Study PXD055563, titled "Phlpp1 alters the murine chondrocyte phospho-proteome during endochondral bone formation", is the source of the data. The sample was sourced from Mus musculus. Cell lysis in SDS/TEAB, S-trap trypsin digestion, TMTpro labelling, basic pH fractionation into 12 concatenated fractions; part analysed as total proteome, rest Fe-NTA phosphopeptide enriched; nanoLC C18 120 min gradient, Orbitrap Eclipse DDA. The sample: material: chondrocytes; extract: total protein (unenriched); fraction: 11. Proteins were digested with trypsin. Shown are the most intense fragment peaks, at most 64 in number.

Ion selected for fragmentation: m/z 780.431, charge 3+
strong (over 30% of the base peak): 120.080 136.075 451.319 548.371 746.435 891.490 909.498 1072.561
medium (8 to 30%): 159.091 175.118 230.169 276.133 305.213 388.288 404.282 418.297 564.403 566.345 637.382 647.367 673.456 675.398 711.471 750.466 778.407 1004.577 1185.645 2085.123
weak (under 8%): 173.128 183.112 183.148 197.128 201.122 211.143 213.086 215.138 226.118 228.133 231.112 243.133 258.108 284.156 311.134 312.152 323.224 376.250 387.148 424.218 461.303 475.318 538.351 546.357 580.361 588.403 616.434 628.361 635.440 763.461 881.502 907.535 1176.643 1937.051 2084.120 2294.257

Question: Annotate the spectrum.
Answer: 120.080 = immonium F, 136.075 = immonium Y, 215.138 = int. EL-CO, 243.133 = int. EL, 258.108 = int. QE, 276.133 = int. FQ, 305.213 = cleaved tag, 418.297 = b1, 451.319 = y1, 546.357 = b2, 566.345 = y2, 637.382 = y3, 675.398 = b3, 746.435 = b4, 750.466 = y4, 881.502 = a5, 891.490 = b5-H2O, 909.498 = b5, 1072.561 = b6, 1185.645 = b7

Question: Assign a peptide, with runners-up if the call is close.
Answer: (tmtpro)-LQEAYYIFQELADK(tmtpro)
Confidence in the match: 99%
Probable co-eluting peptide: (tmtpro)-VNEMIIGGGMAFTFLK(tmtpro) (3+), giving 564.403 = y2, 647.367 = b3, 711.471 = y3, 778.407 = b4, 1004.577 = b6